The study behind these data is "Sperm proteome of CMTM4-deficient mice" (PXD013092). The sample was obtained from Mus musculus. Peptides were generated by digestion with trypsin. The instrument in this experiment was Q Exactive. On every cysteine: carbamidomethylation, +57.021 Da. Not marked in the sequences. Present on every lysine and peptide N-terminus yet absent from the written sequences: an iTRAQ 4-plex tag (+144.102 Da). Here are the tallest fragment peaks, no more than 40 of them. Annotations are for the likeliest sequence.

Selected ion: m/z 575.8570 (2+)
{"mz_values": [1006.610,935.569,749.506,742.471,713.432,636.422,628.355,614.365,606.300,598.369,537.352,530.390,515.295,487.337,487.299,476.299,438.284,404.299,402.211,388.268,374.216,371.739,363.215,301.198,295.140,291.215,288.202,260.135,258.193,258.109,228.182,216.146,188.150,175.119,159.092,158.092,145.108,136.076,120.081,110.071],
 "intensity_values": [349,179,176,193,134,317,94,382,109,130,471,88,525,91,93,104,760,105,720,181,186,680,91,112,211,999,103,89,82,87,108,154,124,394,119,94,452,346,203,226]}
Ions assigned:
* 291.215 = y1 +K
* 438.284 = y2 +F
* 537.352 = y3 +V
* 636.422 = y4 +V
* 749.506 = y5 +I
* 935.569 = y7 +GE
* 216.146 = b1 +A
* 402.211 = b3 +GE
* 515.295 = b4 +I
* 614.365 = b5 +V
* 713.432 = b6 +V
* 188.150 = a1
* 374.216 = a3
* 487.299 = a4
* 120.081 = immonium F
* 145.108 = tag ion
Putative peptide: AGEIVVFK, probability 99%
Modifications: only the fixed ones
Precursor error: -0.6 ppm
Share of listed intensity explained: 58%
Bond coverage: 6 of 7
Protein: Signal peptidase complex catalytic subunit SEC11C (Sec11c, Q9D8V7)
Residues: 91-98
Organism: Mus musculus
Measured neutral mass: 1149.699 Da
Order not fixed by the main ion series: G2-E3